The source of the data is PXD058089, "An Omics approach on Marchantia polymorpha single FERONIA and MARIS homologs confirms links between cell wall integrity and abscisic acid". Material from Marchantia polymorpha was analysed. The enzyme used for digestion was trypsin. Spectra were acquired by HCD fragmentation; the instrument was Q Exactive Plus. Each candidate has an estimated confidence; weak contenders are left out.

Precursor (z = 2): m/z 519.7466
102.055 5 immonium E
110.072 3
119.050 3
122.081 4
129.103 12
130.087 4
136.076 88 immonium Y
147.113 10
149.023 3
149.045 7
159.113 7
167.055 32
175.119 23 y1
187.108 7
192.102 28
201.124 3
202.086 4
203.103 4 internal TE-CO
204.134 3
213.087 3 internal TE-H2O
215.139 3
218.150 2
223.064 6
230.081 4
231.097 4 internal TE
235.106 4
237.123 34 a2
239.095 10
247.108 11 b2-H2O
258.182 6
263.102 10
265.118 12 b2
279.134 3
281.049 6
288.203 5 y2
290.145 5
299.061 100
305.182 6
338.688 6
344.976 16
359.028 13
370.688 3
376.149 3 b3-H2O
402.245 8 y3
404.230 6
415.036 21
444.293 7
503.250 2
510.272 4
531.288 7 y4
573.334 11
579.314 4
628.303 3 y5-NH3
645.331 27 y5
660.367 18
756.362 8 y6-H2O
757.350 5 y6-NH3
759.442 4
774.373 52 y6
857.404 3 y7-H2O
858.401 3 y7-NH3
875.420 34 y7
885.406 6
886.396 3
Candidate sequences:
1. YTENENLR: 99%
Modifications: none; Chemical formula: C43H67N13O17; Precursor error: +0.8 ppm; Matched intensity: 45%; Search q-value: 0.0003; Measured neutral mass: 1037.479 Da